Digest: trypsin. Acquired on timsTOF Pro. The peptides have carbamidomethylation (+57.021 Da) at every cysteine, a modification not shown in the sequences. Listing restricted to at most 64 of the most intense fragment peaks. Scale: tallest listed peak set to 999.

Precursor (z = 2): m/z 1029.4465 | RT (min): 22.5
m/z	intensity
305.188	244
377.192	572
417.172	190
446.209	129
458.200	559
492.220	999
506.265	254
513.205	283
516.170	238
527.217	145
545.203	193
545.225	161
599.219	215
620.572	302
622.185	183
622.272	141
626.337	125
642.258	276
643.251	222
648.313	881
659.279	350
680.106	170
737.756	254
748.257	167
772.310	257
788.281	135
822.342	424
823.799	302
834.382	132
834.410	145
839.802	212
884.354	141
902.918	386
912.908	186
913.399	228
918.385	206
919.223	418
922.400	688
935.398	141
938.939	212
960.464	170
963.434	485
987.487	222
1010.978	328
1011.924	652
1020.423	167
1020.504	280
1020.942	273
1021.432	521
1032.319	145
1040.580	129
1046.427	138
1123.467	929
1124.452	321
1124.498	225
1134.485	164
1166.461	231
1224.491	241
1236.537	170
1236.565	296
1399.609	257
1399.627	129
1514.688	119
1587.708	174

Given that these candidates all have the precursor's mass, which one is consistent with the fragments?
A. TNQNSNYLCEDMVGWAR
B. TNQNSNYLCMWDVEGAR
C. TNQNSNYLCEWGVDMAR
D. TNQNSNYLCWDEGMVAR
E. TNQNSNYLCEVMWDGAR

C

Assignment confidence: 0.99
Peak identities:
ion	m/z
y3	377.192
b4	458.200
y4	492.220
b5-H2O	527.217
b5	545.225
b6-NH3	642.258
y6	648.313
b6	659.279
b7	822.342
y7	834.382
y15-H2O^2	912.908
y15-NH3^2	913.399
b8-NH3	918.385
y8	963.434
prec-H2O^2	1020.423
prec-NH3^2	1020.942
y9	1123.467
b10	1224.491
y10	1236.537
y11	1399.609